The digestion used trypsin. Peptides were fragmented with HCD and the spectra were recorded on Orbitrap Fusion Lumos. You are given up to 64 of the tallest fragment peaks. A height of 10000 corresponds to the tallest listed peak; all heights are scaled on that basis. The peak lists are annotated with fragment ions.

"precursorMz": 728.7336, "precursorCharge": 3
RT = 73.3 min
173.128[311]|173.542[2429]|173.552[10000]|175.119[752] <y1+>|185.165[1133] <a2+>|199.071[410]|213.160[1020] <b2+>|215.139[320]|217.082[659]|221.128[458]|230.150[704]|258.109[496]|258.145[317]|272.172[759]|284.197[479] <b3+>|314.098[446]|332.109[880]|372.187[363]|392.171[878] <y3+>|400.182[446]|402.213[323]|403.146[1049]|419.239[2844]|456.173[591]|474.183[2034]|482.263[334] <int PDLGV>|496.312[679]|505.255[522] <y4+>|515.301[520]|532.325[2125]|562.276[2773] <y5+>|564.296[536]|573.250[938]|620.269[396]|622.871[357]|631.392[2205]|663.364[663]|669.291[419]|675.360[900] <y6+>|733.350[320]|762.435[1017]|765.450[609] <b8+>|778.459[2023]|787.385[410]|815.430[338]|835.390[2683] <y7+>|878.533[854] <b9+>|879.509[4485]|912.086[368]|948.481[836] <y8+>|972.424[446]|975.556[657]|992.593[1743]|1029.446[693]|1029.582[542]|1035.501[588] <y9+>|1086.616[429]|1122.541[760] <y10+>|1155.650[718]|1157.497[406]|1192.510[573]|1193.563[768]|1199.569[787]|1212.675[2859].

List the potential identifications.
LVAPDLGVLLASSLC(+57.02)LGLC(+57.02)GR (very strong, 99%)